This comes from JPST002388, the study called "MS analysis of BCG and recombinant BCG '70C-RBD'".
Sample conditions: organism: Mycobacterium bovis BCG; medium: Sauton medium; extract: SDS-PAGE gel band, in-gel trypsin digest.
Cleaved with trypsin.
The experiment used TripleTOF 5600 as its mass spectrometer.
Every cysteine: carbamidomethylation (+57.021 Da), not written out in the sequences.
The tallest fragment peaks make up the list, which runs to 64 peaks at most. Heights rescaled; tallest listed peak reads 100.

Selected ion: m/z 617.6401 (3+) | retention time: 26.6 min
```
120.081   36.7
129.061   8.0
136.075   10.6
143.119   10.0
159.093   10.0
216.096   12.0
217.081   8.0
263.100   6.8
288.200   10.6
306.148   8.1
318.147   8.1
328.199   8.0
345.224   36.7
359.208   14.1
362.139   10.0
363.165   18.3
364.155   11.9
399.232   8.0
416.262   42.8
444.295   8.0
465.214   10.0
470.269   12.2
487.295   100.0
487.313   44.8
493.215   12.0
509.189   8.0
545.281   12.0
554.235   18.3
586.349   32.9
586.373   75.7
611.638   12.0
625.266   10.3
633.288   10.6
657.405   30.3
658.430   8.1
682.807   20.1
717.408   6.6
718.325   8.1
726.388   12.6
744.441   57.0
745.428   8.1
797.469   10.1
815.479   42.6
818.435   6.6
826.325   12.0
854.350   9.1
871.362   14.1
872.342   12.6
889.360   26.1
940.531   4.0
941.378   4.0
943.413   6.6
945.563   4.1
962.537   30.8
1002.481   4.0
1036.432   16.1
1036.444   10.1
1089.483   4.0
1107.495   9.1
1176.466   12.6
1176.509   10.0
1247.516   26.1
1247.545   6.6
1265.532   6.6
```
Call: TNFFDTYFASAVAAGIR - 99%
Mods: none
Error: -0.8 ppm
Bond coverage: 12 of 16
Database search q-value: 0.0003
Explained peaks:
* 288.20 = y2
* 345.22 = y3
* 416.26 = y4
* 487.30 = y5
* 586.37 = y6
* 657.41 = y7
* 744.44 = y8
* 815.48 = y9
* 962.54 = y10
* 818.44 = y15 2+
* 216.10 = b2
* 363.17 = b3
* 625.27 = b5
* 889.36 = b7
* 1036.44 = b8
* 1107.50 = b9
* 1265.53 = b11
* 328.20 = y3-NH3
* 399.23 = y4-NH3
* 470.27 = y5-NH3
* 797.47 = y9-H2O
* 493.22 = b4-NH3
* 871.36 = b7-H2O
* 872.34 = b7-NH3
* 1089.48 = b9-H2O
* 1176.51 = b10-H2O
* 1247.55 = b11-H2O
* 611.64 = p-H2O 3+
* 217.08 = internal-DT
* 263.10 = internal-FD
* 306.15 = internal-FAS
* 364.16 = internal-FDT
* 120.08 = immonium F
* 136.08 = immonium Y